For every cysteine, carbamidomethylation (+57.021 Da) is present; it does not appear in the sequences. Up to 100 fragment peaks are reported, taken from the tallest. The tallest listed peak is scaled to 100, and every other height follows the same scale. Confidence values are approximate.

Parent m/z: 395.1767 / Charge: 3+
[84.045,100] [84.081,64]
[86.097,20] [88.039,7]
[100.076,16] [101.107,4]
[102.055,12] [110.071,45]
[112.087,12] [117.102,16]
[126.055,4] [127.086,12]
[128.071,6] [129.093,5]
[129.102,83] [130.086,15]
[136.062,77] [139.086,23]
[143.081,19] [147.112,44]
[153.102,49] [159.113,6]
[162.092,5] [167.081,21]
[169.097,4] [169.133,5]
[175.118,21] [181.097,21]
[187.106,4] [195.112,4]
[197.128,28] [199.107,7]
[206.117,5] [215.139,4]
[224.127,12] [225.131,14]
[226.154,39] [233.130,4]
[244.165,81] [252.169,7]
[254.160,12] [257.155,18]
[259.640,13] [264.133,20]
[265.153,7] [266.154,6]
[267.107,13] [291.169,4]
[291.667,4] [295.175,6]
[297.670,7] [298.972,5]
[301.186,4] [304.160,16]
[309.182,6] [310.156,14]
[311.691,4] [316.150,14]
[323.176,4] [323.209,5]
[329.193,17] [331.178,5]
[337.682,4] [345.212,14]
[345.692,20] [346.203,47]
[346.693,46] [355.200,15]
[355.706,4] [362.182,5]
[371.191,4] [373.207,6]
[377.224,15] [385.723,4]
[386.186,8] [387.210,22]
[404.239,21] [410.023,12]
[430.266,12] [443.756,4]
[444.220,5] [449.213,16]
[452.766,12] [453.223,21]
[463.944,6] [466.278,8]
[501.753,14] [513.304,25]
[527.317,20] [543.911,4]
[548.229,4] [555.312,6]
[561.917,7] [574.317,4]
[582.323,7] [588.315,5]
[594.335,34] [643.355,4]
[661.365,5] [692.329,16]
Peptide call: T[Phospho]PPKS[Phospho]PATPK (prob. 99%)
Modified residues: phosphorylation on T1 and phosphorylation on S5; Molecular formula: C46H80N12O20P2; Calculated mass: 1182.5087 Da; Explained intensity: 31%; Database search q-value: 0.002; Neutral mass: 1182.508 Da
Annotation: immonium K-NH3 at 84.081; immonium K at 101.107; y1-H2O at 129.102; y1-NH3 at 130.086; y1 at 147.112; b2-H3PO4 at 181.097; y2-H2O at 226.154; y2 at 244.165; y5(2+) at 257.155; y6-H3PO4(2+) at 291.667; y3 at 345.212; y8-H3PO4(2+) at 404.239; y8-H2O(2+) at 444.220; y9-H3PO4(2+) at 452.766; y8(2+) at 453.223; y9(2+) at 501.753; y5 at 513.304; y6-H3PO4 at 582.323

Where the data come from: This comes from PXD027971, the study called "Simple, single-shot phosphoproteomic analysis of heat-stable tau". The study's record names Macaca mulatta and Rattus norvegicus. Recorded for this sample: material: dorsolateral prefrontal cortex; time: 25.3 years of age; age group: aged; extract: heat-stable fraction, TiO2 phosphopeptide enrichment. enzyme=trypsin. Instrument of acquisition: Q Exactive.